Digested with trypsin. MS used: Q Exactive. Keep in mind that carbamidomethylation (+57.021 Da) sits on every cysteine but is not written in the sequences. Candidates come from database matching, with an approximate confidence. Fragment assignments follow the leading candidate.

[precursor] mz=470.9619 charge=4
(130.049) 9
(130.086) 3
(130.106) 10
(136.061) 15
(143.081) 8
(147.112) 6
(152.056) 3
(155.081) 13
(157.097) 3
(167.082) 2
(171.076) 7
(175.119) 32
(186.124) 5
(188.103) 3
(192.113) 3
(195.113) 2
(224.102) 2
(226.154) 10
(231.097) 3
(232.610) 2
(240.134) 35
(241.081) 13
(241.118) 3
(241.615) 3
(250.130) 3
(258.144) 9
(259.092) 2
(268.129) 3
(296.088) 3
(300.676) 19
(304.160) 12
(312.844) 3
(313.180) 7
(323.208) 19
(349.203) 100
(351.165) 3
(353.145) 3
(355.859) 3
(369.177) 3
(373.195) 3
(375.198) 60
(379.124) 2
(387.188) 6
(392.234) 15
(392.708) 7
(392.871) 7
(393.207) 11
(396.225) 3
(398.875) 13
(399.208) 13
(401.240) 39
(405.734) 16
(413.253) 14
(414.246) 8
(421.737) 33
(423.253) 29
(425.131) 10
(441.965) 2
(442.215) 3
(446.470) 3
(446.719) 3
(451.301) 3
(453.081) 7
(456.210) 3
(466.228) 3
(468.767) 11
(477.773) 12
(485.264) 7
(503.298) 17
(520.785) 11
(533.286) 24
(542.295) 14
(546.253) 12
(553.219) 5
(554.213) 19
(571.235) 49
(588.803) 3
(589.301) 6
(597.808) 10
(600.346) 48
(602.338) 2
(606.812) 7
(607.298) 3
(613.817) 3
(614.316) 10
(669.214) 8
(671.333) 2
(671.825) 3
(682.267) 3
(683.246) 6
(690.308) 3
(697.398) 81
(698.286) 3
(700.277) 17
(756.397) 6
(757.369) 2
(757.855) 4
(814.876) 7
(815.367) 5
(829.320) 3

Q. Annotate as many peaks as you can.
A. 175.119: y1 +R, 304.160: y2 +E, 375.198: y3 +A, 188.103: y3²⁺, 503.298: y4 +K, 600.346: y5 +P, 300.676: y5²⁺, 697.398: y6 +P, 349.203: y6²⁺, 413.253: y7²⁺ +K, 477.773: y8²⁺ +E, 542.295: y9²⁺ +E, 606.812: y10²⁺ +E, 258.144: b2 +KE, 387.188: b3 +E, 669.214: b5 +S(+79.97)D, 468.767: y8-H2O²⁺, 533.286: y9-H2O²⁺, 597.808: y10-H2O²⁺, 240.134: b2-H2O, 241.118: b2-NH3, 369.177: b3-H2O, 456.210: b4-H3PO4, 571.235: b5-H3PO4, 700.277: b6-H3PO4, 829.320: b7-H3PO4, 446.470: precursor-H3PO4⁴⁺, 195.113: int. PP, 226.154: int. KP, 231.097: int. EE-CO, 241.081: int. EE-H2O, 259.092: int. EE, 323.208: int. KPP, 451.301: int. KPPK, 446.719: precursor-H3PO4⁴⁺ 13C

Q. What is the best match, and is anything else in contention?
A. KEES(+79.97)DEEEKPPKAER
How sure: 0.99
Other possibilities: none

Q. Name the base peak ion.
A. m/z 349.203, ion y6²⁺, the last 6 residues (PPKAER), charge 2+.

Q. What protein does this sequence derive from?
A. KIAA1671 (KIAA1671, A0A1D5RCE7, Macaca mulatta), residues 1708 to 1722; number of other genes with the same peptide: 1.

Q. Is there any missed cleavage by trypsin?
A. 2 altogether: after K1 and K12.